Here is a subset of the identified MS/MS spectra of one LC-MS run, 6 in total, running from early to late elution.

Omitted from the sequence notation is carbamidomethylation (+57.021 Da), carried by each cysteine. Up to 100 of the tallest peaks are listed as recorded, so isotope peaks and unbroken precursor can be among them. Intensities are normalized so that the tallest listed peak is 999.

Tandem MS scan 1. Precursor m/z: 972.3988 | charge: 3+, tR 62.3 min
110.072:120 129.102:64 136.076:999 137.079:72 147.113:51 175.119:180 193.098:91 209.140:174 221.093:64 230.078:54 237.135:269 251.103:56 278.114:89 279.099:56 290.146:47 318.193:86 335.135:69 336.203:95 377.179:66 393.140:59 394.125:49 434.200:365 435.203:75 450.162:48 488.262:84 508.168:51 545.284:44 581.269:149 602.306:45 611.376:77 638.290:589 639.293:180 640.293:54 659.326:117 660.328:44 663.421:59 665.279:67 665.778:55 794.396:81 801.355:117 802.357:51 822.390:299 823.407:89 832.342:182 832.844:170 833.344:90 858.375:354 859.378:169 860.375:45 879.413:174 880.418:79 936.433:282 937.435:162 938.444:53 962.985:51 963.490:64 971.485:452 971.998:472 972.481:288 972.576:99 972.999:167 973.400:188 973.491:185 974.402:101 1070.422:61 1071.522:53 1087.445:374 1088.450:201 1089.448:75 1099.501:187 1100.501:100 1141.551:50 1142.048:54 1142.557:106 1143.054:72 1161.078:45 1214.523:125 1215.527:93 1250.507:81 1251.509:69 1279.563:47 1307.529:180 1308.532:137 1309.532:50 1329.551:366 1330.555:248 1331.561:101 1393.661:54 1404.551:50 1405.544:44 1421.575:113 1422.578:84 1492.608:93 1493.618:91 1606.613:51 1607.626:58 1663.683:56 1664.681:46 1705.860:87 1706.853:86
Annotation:
imm(Y)	136.076
imm(Y) iso1	137.079
y1	175.119
int. YGG	278.114
y2	290.146
int. YNG	335.135
y3	377.179
int. DYN	393.140
int. YDD	394.125
y4	434.200
y4 iso1	435.203
int. DYNG	450.162
int. DDYN	508.168
y5	581.269
y6	638.290
y6 iso1	639.293
y6 iso2	640.293
y7	801.355
y7 iso1	802.357
y8	858.375
y8 iso1	859.378
y8 iso2	860.375
y10-NH3	1070.422
y10	1087.445
y10 iso1	1088.450
y10 iso2	1089.448
y11	1250.507
y11 iso1	1251.509
y12	1307.529
y12 iso1	1308.532
y12 iso2	1309.532
y13-NH3	1404.551
y13-NH3 iso1	1405.544
y13	1421.575
y13 iso1	1422.578
Peptide candidates:
* [Acetyl]-RGAYGGGYGGYDDYNGYNDGYGFGSDR	90%
PTMs: acetylation on the N-terminus
Formula: C127H163N35O46
Calculated monoisotopic mass: 2914.1491 Da
Matched intensity: 41%
Backbone bonds with an ion: 12 of 26
Source protein: Heterogeneous nuclear ribonucleoprotein H (HNRNPH1, P31943)
Position in protein: 233-259

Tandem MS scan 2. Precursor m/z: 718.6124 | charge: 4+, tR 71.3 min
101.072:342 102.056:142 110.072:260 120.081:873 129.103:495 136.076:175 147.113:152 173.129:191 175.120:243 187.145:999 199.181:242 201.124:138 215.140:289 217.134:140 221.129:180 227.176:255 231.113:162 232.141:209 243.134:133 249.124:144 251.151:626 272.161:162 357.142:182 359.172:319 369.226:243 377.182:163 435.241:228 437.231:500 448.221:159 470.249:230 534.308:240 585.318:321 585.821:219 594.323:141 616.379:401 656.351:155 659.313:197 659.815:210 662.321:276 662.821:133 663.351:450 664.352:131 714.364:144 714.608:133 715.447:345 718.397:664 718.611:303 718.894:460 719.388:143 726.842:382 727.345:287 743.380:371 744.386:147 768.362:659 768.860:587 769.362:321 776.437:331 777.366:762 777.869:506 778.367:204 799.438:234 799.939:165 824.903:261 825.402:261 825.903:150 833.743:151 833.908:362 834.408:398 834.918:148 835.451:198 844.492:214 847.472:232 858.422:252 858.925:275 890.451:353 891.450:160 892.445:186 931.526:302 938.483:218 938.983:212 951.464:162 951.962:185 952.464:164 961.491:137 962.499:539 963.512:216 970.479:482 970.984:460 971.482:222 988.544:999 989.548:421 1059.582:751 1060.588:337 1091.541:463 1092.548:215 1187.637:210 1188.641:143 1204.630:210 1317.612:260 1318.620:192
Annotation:
imm(E)	102.056
imm(H)	110.072
imm(F)	120.081
y1-H2O	129.103
y1	147.113
y3	435.241
y4	534.308
b12²⁺	662.321
b12²⁺ iso1	662.821
y5	663.351
y5 iso1	664.352
b13²⁺	726.842
b13²⁺ iso1	727.345
b14-H2O²⁺	768.362
b14-H2O²⁺ iso1	768.860
b14-H2O²⁺ iso2	769.362
y6	776.437
b14²⁺	777.366
b14²⁺ iso1	777.869
b14²⁺ iso2	778.367
b15-H2O²⁺	824.903
b15-H2O²⁺ iso1	825.402
b15-H2O²⁺ iso2	825.903
b15²⁺	833.908
b15²⁺ iso1	834.408
y7	847.472
b16²⁺	890.451
y8	962.499
y9	1091.541
y9 iso1	1092.548
y10	1204.630
Peptide candidates:
* KPFPINHGETSDETLLEDAIEVCKK at M+1	90%
PTMs: only the fixed ones
Formula: C125H200N32O43S
Calculated monoisotopic mass: 2869.4168 Da
Matched intensity: 37%
Backbone bonds with an ion: 12 of 24
Source protein: Ubiquitin carboxyl-terminal hydrolase isozyme L3 (UCHL3, P15374)
Position in protein: 187-211

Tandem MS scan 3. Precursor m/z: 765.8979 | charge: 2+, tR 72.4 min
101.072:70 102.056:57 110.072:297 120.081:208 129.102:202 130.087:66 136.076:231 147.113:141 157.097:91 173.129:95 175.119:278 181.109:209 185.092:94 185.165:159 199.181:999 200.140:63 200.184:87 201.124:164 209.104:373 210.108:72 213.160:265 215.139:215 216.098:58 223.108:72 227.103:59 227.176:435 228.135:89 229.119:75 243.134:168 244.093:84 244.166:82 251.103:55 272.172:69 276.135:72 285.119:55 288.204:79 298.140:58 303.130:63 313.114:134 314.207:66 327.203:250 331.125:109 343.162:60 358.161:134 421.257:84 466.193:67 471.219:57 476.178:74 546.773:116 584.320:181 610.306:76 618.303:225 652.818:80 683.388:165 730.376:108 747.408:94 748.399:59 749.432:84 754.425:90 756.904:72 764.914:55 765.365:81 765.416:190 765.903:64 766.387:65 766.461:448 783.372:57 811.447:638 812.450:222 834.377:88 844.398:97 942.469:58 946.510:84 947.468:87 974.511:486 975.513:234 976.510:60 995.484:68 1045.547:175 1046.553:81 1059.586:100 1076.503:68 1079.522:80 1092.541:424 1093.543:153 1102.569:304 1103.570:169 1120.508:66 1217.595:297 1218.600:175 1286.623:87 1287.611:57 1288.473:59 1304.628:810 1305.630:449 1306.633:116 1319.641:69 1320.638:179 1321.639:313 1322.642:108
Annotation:
imm(F)	120.081
imm(Y)	136.076
int. IS-CO	173.129
y1	175.119
a2	199.181
a2 iso1	200.184
int. IS	201.124
b2	227.176
int. GAV	228.135
int. N[Deamidated]GA	244.093
b3	314.207
int. SN[Deamidated]GA	331.125
y3	421.257
y4	584.320
y12²⁺	652.818
y5	683.388
y6	754.425
prec-H2O²⁺	756.904
prec²⁺	765.903
y7	811.447
y7 iso1	812.450
y8	974.511
y8 iso1	975.513
y8 iso2	976.510
y9	1045.547
y9 iso1	1046.553
b11-H2O	1092.541
b11-H2O iso1	1093.543
y10	1102.569
y10 iso1	1103.570
y11	1217.595
y11 iso1	1218.600
y12-H2O	1286.623
y12	1304.628
y12 iso1	1305.630
y12 iso2	1306.633
Peptide candidates:
* LISN[Deamidated]GAYGAVYFVR	99%
PTMs: deamidation on N4
Formula: C72H107N17O20
Calculated monoisotopic mass: 1529.7878 Da
Matched intensity: 53%
Backbone bonds with an ion: 11 of 13
Source protein: Microtubule-associated serine/threonine-protein kinase 4 (MAST4, O15021)
Position in protein: 575-588

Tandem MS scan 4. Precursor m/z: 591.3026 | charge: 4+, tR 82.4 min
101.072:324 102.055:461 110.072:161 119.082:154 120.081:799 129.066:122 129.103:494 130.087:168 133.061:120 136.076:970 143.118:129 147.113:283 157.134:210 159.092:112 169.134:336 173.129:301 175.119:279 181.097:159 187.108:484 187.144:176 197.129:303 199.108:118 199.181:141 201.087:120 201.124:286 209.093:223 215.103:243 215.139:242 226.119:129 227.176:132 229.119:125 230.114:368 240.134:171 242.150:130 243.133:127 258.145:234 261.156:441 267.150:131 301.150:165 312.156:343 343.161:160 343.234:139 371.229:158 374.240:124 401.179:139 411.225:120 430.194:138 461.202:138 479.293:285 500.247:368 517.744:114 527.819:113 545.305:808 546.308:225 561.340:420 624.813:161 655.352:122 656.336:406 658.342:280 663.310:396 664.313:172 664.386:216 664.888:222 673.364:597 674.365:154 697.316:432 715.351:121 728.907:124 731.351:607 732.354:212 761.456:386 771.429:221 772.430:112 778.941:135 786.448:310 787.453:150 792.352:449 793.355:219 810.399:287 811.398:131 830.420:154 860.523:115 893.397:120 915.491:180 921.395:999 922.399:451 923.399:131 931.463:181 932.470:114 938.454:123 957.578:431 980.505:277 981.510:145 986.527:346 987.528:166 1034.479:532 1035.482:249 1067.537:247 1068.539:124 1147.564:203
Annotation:
imm(Q)	101.072
a1	102.055
y1-H2O	129.103
y1-NH3	130.087
imm(Y)	136.076
y1	147.113
y2	261.156
int. TQA	301.150
y3	374.240
b3	401.179
int. TQAE	430.194
b7²⁺	461.202
b4	500.247
b8²⁺	517.744
y5	545.305
y5 iso1	546.308
b10²⁺	624.813
y6-NH3	656.336
b5	663.310
b5 iso1	664.313
y6	673.364
y6 iso1	674.365
b12-H2O²⁺	715.351
y7	786.448
y7 iso1	787.453
b6	792.352
b6 iso1	793.355
a7	893.397
y8	915.491
b7	921.395
b7 iso1	922.399
b7 iso2	923.399
y9	986.527
y9 iso1	987.528
b8	1034.479
b8 iso1	1035.482
b9	1147.564
Peptide candidates:
* ERDVYEELLTQAEIQGNINK	98%
PTMs: none
Formula: C101H164N28O37
Calculated monoisotopic mass: 2361.1812 Da
Matched intensity: 46%
Backbone bonds with an ion: 16 of 19
Source protein: Ras GTPase-activating-like protein IQGAP1 (IQGAP1, P46940)
Position in protein: 283-302

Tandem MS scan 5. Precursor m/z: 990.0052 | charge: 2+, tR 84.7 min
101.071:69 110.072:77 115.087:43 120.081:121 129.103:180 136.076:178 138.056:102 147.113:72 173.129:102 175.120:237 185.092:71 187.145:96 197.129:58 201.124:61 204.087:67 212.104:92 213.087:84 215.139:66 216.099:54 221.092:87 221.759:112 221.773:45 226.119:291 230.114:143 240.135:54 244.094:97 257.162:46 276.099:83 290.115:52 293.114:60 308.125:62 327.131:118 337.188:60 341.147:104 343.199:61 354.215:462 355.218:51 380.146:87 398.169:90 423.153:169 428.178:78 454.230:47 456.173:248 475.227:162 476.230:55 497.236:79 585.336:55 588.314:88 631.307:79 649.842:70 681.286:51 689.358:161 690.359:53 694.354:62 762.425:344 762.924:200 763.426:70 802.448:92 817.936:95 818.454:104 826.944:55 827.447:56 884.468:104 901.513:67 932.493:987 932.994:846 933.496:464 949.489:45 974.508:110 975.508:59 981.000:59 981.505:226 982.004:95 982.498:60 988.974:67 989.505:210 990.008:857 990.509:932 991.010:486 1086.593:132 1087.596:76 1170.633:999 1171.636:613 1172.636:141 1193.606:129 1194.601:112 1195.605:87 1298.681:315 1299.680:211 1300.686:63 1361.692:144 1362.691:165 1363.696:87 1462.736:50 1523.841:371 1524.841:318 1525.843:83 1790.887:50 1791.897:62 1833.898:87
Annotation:
imm(Q)	101.071
imm(F)	120.081
imm(Y)	136.076
y1	175.120
a2	185.092
int. PV	197.129
int. PN	212.104
b2	213.087
int. NE-CO	216.099
int. PQ	226.119
int. NE	244.094
int. QK	257.162
b3	327.131
int. PNE	341.147
int. PQK	354.215
int. PQK iso1	355.218
a4	428.178
b4	456.173
b6	681.286
int. PNEPQK	694.354
y13²⁺	762.425
y13²⁺ iso1	762.924
y13²⁺ iso2	763.426
y14-H2O²⁺	817.936
y14²⁺	826.944
y14²⁺ iso1	827.447
y16²⁺	932.493
y16²⁺ iso1	932.994
y16²⁺ iso2	933.496
y8	974.508
y8 iso1	975.508
prec-H2O²⁺	981.000
prec-NH3²⁺	981.505
prec-NH3²⁺ iso1	982.004
prec-NH3²⁺ iso2	982.498
prec²⁺	990.008
prec²⁺ iso1	990.509
prec²⁺ iso2	991.010
y10	1170.633
y10 iso1	1171.636
y10 iso2	1172.636
y13	1523.841
y13 iso1	1524.841
y13 iso2	1525.843
Peptide candidates:
* DPNEPQKPVSAYALFFR	99%
PTMs: none
Formula: C92H135N23O26
Calculated monoisotopic mass: 1977.9949 Da
Matched intensity: 68%
Backbone bonds with an ion: 8 of 16

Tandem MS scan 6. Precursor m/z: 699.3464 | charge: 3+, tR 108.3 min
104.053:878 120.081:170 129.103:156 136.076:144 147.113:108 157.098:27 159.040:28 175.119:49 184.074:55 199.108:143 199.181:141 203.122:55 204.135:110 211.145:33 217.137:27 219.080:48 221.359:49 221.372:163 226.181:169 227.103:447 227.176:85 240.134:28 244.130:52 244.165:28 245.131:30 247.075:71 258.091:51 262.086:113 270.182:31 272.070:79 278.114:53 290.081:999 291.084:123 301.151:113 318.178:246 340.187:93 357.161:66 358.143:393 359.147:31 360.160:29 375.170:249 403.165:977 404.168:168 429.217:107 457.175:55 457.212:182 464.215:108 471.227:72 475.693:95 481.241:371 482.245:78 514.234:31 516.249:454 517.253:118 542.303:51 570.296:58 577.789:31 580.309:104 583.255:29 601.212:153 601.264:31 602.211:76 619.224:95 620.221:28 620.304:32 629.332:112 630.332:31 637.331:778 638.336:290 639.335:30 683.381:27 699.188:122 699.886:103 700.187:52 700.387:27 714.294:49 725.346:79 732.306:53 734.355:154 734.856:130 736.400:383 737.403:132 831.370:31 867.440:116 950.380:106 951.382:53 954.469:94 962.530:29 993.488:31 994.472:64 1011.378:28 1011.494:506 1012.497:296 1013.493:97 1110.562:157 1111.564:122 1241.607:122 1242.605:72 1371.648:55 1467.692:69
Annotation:
imm(M)	104.053
y1-H2O	129.103
imm(Y)	136.076
y1	147.113
int. VG	157.098
b1	159.040
int. PE-CO	199.108
int. II-CO	199.181
y2	204.135
int. LP	211.145
int. MI-CO	217.137
int. SM	219.080
int. PE	227.103
int. II	227.176
int. VGS	244.130
int. MI	245.131
a2	262.086
b2-H2O	272.070
int. YN	278.114
b2	290.081
b2 iso1	291.084
y3-NH3	301.151
y3	318.178
int. LPE	340.187
int. PEM	358.143
int. PEM iso1	359.147
int. EMV	360.160
a3	375.170
b3	403.165
b3 iso1	404.168
int. PEMV	457.212
y4-NH3	464.215
int. LPEM	471.227
y4	481.241
y4 iso1	482.245
int. PEMVG	514.234
b4	516.249
b4 iso1	517.253
y5	580.309
int. PEMVGS	601.264
y6-NH3	620.304
b5	629.332
b5 iso1	630.332
y6	637.331
y6 iso1	638.336
y6 iso2	639.335
y14-H2O²⁺	725.346
y14²⁺	734.355
y14²⁺ iso1	734.856
y7	736.400
y7 iso1	737.403
y8	867.440
y9	954.469
y10-H2O	993.488
y10-NH3	994.472
y10	1011.494
y10 iso1	1012.497
y10 iso2	1013.493
y11	1110.562
y11 iso1	1111.564
y12	1241.607
y12 iso1	1242.605
y14	1467.692
Peptide candidates:
* [Carbamyl]-DMIILPEMVGSMVGVYNGK	99%
PTMs: carbamylation on the N-terminus
Formula: C91H150N22O28S3
Calculated monoisotopic mass: 2095.0152 Da
Matched intensity: 82%
Backbone bonds with an ion: 17 of 18
Source protein: Small ribosomal subunit protein uS19 (RPS15, P62841)
Position in protein: 82-100

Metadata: Organism: Homo sapiens. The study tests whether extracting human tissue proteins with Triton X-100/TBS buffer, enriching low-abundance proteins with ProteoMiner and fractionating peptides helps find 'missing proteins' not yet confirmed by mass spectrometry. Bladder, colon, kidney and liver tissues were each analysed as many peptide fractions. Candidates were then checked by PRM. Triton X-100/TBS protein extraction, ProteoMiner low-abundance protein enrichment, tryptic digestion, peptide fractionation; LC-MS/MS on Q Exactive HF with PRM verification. The protein sample was treated with trypsin for digestion. Ions fragmented via HCD.